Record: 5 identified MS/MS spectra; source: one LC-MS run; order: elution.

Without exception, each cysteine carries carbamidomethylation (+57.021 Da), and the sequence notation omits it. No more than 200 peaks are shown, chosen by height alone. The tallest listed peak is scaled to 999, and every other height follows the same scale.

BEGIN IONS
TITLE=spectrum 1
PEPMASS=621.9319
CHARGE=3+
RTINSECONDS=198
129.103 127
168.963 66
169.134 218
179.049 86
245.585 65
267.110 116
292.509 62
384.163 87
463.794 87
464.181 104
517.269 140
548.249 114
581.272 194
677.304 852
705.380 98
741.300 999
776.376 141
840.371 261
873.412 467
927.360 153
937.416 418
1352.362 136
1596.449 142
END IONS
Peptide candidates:
* HEQKEDCPVCGM[Oxidation]TTR | strong
Peak assignments: y5 at 581.272, y6 at 741.300, y7 at 840.371, y8 at 937.416, b2 at 267.110, b6(2+) at 384.163, b7 at 927.360, b7(2+) at 464.181, y5-64 at 517.269, y6-64 at 677.304

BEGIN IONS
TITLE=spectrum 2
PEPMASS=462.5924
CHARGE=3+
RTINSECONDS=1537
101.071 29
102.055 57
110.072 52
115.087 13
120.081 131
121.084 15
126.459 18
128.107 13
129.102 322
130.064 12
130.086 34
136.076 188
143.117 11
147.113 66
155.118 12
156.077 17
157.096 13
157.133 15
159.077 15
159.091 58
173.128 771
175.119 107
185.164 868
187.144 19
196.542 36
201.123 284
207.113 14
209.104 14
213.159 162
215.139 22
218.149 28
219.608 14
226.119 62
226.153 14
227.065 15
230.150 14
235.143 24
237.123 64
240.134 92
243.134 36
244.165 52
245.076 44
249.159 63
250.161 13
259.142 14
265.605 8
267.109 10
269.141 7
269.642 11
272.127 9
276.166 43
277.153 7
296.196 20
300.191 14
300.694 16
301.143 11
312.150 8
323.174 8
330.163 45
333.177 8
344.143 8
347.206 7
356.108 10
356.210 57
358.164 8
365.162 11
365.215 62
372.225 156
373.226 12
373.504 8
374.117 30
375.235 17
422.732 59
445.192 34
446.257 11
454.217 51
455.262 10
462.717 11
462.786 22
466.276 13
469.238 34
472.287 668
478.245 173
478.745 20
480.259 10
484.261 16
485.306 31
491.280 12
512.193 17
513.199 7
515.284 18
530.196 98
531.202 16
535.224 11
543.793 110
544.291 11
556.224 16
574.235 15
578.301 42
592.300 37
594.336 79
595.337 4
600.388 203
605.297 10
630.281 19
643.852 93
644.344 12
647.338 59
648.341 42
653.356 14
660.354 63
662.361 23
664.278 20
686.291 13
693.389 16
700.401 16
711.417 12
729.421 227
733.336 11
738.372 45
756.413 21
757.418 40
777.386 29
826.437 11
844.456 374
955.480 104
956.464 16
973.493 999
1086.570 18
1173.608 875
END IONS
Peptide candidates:
* VISIEDEKPVTR | very strong
Peak assignments: y1 at 175.119, y2 at 276.166, y3 at 375.235, y4 at 472.287, y5 at 600.388, y5(2+) at 300.694, y6 at 729.421, y6(2+) at 365.215, y7 at 844.456, y7(2+) at 422.732, y8 at 973.493, y9 at 1086.570, y9(2+) at 543.793, y10 at 1173.608, y11(2+) at 643.852, b2 at 213.159, b3 at 300.191, y2-17 at 259.142, y4-17 at 455.262, y6-18 at 711.417, y6-18(2+) at 356.210, y7-18 at 826.437, y8-18 at 955.480, y8-17 at 956.464, y8-18(2+) at 478.245, y10-18(2+) at 578.301, a2 at 185.164, parent(2+) at 693.389, internal IS-28 at 173.128, internal IS at 201.123, internal IE-28 at 215.139, internal KP at 226.153, internal ED-18 at 227.065, internal IE at 243.134, internal ED at 245.076, internal SIE at 330.163, internal EDE-18 at 356.108, internal EDE at 374.117, internal SIED at 445.192, immonium E at 102.055, y8-18(2+) 13C at 478.745, y9(2+) 13C at 544.291

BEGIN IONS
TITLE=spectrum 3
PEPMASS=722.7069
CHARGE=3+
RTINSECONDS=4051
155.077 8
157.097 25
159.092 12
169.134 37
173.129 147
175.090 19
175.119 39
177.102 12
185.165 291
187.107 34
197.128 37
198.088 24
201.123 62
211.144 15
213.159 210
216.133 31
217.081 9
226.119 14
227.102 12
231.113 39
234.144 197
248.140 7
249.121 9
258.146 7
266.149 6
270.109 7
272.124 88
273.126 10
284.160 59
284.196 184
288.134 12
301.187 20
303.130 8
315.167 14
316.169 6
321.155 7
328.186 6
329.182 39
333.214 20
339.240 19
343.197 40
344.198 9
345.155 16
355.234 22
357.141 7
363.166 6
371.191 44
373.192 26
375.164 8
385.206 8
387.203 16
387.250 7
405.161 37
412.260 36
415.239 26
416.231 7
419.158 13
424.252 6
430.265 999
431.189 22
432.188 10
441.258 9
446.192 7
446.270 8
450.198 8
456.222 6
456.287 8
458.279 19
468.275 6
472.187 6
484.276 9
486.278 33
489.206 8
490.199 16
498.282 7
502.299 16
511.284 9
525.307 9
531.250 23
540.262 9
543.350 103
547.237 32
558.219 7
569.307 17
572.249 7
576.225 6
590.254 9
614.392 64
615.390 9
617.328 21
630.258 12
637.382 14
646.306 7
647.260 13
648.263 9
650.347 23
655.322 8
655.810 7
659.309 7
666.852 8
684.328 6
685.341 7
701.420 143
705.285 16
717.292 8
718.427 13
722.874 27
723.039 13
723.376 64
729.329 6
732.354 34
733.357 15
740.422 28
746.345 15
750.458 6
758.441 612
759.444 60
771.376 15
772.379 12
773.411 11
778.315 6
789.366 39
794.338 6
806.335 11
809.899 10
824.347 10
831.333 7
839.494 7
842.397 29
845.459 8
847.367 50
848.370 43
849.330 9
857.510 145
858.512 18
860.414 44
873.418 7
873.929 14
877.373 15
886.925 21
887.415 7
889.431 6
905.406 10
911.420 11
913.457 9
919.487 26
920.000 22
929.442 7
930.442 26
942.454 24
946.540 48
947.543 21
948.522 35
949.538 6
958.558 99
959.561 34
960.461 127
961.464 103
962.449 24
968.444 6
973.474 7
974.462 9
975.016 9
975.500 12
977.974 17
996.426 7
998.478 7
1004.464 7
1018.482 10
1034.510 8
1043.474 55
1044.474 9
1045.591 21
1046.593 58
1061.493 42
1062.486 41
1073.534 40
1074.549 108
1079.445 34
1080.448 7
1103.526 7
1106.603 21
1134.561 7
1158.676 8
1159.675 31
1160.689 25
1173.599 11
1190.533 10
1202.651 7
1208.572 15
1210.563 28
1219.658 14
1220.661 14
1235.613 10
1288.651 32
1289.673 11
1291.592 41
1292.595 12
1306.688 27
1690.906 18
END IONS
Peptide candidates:
* VIAMATDSASGGFTVGSAIPVSK | very strong
Peak assignments: y2 at 234.144, y3 at 333.214, y4 at 430.265, y5 at 543.350, y6 at 614.392, y7 at 701.420, y8 at 758.441, y9 at 857.510, y10 at 958.558, y13 at 1219.658, y14 at 1306.688, b2 at 213.159, b3 at 284.196, b4 at 415.239, b5 at 486.278, b9 at 860.414, b11 at 1004.464, b12 at 1061.493, b13 at 1208.572, y2-18 at 216.133, y4-18 at 412.260, y8-18 at 740.422, y9-18 at 839.494, y13-17 at 1202.651, y14-17 at 1289.673, b6-18 at 569.307, b8-18 at 771.376, b9-18 at 842.397, b10-18 at 929.442, b12-18 at 1043.474, b14-18 at 1291.592, a2 at 185.165, a5 at 458.279, internal VG at 157.097, internal PV-28 at 169.134, internal TV-28 at 173.129, internal VS at 187.107, internal PV at 197.128, internal TV at 201.123, internal IP at 211.144, internal TD at 217.081, internal FT-18 at 231.113, internal FT at 249.121, internal TVG at 258.146, internal PVS-18 at 266.149, internal PVS at 284.160, internal SASG at 303.130, internal VGSA at 315.167, internal IAM at 316.169, internal GSAI at 329.182, internal GGFT at 363.166, internal MATD at 419.158, y8 13C at 759.444, b8-18 13C at 772.379, y9 13C at 858.512, y10 13C at 959.561, b12-18 13C at 1044.474, y13 13C at 1220.661, b14-18 13C at 1292.595

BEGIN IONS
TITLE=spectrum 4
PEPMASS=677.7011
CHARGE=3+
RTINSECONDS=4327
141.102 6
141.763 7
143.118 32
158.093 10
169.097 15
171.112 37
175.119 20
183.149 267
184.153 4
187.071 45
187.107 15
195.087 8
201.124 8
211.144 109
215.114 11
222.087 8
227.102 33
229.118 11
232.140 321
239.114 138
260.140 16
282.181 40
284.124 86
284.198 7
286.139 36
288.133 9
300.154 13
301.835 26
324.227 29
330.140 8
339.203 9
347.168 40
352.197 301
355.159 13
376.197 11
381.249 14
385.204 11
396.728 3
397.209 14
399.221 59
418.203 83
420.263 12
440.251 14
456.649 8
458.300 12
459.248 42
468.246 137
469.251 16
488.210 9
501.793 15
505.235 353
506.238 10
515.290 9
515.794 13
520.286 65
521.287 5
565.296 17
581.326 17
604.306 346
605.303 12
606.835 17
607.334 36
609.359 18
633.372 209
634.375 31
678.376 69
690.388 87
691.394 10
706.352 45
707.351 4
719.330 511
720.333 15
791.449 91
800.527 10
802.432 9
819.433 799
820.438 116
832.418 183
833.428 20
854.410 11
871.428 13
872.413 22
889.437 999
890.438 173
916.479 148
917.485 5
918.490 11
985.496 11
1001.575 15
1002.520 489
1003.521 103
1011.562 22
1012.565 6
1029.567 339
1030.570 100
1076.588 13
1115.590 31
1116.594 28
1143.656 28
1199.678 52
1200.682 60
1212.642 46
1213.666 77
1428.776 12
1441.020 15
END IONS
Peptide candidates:
* THIPALGEPILGLDVSADGR | very strong
Peak assignments: y1 at 175.119, y2 at 232.140, y3 at 347.168, y4 at 418.203, y5 at 505.235, y6 at 604.306, y7 at 719.330, y8 at 832.418, y9 at 889.437, y10 at 1002.520, y11 at 1115.590, y12 at 1212.642, y12(2+) at 606.835, b2 at 239.114, b3 at 352.197, b5 at 520.286, b6 at 633.372, b7 at 690.388, b8 at 819.433, b9 at 916.479, b10 at 1029.567, b10(2+) at 515.290, b12 at 1199.678, y1-17 at 158.093, y2-17 at 215.114, y3-17 at 330.140, y5-17 at 488.210, y9-18 at 871.428, y9-17 at 872.413, y10-17 at 985.496, b10-18 at 1011.562, a10 at 1001.575, internal PA-28 at 141.102, internal LG-28 at 143.118, internal PA at 169.097, internal LG at 171.112, internal IP-28 at 183.149, internal GE at 187.071, internal VS at 187.107, internal LD-28 at 201.124, internal IP at 211.144, internal EP at 227.102, internal LD at 229.118, internal IPA at 282.181, internal GEP at 284.124, internal ILG at 284.198, internal GLD at 286.139, internal LGE at 300.154, internal PIL at 324.227, internal PALG at 339.203, internal PILG at 381.249, internal LGEP at 397.209, internal LGLD at 399.221, internal PALGE at 468.246, internal PALGEP at 565.296, internal PILGLD at 609.359, internal IP-28 13C at 184.153, internal PALGE 13C at 469.251, y5 13C at 506.238, b5 13C at 521.287, y6 13C at 605.303, b6 13C at 634.375, b7 13C at 691.394, y7 13C at 720.333, b8 13C at 820.438, y8 13C at 833.428, y9 13C at 890.438, b9 13C at 917.485, y10 13C at 1003.521, b10-18 13C at 1012.565, b10 13C at 1030.570, y11 13C at 1116.594, b12 13C at 1200.682

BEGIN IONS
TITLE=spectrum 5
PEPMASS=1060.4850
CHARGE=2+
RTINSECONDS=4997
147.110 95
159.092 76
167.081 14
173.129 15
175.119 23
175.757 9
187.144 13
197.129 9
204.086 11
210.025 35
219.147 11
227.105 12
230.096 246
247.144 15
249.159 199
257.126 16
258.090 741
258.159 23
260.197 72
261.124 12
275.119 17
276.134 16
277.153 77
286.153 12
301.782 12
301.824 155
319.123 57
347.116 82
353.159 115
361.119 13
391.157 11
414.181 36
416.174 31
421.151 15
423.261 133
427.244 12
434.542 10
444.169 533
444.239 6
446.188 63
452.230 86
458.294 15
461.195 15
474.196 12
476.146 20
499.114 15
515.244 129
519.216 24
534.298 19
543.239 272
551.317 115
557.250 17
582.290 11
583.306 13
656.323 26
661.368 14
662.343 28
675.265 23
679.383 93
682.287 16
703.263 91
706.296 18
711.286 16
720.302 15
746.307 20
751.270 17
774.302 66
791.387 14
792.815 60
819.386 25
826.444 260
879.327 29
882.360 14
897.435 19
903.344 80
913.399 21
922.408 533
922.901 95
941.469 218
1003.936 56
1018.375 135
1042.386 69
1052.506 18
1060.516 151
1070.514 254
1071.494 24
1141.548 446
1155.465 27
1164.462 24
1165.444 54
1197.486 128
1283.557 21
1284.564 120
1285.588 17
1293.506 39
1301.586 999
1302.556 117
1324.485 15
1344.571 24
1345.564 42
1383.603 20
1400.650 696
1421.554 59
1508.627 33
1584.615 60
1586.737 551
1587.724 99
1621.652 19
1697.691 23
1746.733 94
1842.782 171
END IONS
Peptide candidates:
* LYPCWVCAEDFQQYIK | very strong
Peak assignments: y1 at 147.110, y2 at 260.197, y3 at 423.261, y4 at 551.317, y5 at 679.383, y6 at 826.444, y7 at 941.469, y8 at 1070.514, y9 at 1141.548, y10 at 1301.586, y11 at 1400.650, y12 at 1586.737, y13 at 1746.733, y14(2+) at 922.408, y15(2+) at 1003.936, b2 at 277.153, b5 at 720.302, b6 at 819.386, b13 at 1697.691, y4-17 at 534.298, y5-17 at 662.343, y8-18 at 1052.506, y10-18 at 1283.557, y10-17 at 1284.564, y11-17 at 1383.603, y14-18(2+) at 913.399, b14-18 at 1842.782, a2 at 249.159, a6 at 791.387, internal PC-28 at 230.096, internal QQ at 257.126, internal PC at 258.090, internal WV-28 at 258.159, internal YP at 261.124, internal FQ at 276.134, internal WV at 286.153, internal CW-28 at 319.123, internal CW at 347.116, internal CAE at 361.119, internal DFQ at 391.157, internal YPC at 421.151, internal PCW at 444.169, internal CWV at 446.188, internal CAED at 476.146, internal DFQQ at 519.216, internal PCWV at 543.239, internal PCWVC at 703.263, internal PCWVCA at 774.302, immonium W at 159.092, y14(2+) 13C at 922.901

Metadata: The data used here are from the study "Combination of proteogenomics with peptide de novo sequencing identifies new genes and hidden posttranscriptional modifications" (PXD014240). Sample origin: Sordaria macrospora. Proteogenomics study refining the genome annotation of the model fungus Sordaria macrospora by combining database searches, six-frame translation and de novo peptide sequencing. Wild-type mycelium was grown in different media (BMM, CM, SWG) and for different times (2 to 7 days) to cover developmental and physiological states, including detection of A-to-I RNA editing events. Sample conditions: strain: R19027 (wild type); genotype: wild type; genome: PRJNA391581; material: mycelium; time: 7 days; medium: BMM liquid medium; method: trypsin digestion, pH 8. The digestion used trypsin.